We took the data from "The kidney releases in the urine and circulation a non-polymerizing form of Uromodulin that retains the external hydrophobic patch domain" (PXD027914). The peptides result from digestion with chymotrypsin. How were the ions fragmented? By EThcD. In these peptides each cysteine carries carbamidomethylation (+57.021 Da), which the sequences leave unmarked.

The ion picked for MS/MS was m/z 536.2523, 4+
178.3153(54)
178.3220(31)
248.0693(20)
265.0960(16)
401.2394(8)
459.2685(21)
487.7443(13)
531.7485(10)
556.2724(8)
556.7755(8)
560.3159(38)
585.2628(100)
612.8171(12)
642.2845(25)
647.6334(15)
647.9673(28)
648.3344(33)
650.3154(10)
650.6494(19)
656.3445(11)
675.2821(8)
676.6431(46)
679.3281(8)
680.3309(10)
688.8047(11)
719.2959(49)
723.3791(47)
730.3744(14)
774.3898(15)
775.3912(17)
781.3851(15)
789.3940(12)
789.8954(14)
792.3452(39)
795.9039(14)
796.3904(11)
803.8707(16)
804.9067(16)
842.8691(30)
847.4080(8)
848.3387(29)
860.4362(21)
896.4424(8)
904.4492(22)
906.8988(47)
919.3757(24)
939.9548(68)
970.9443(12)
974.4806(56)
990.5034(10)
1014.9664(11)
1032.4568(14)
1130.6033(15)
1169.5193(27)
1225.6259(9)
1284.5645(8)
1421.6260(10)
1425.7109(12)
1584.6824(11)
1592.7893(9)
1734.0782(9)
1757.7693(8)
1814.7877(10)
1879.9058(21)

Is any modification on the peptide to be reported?
No, nothing to report.

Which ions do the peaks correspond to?
990.5034 (y8), 656.3445 (y11++), 789.3940 (y13++), 904.4492 (y15++), 459.2685 (z4), 560.3159 (z5), 723.3791 (z6), 860.4362 (z7), 974.4806 (z8), 487.7443 (z8++), 556.2724 (z9++), 612.8171 (z10++), 648.3344 (z11++), 781.3851 (z13++), 896.4424 (z15++), 939.9548 (z16++), 248.0693 (b2), 265.0960 (c2), 719.2959 (c6), 848.3387 (c7), 919.3757 (c8), 1032.4568 (c9), 1169.5193 (c10), 585.2628 (c10++), 642.2845 (c11++), 792.3452 (c13++), 842.8691 (c14++), 906.8988 (c15++), 970.9443 (c16++), 647.6334 (c16+++), 676.6431 (c17+++), 1225.6259 (z10+H), 1425.7109 (z12+H), 1879.9058 (z16+H), 531.7485 (precursor-H2O++++), 556.7755 (z9++ isotope), 647.9673 (c16+++ isotope), 789.8954 (y13++ isotope)

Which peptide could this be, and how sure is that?
SCSVMHEALHNHYTQKSL (confidence 0.99)

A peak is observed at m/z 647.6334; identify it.
m/z 647.6334 represents c16+++, namely the first 16 residues (SCSVMHEALHNHYTQK), charge 3+.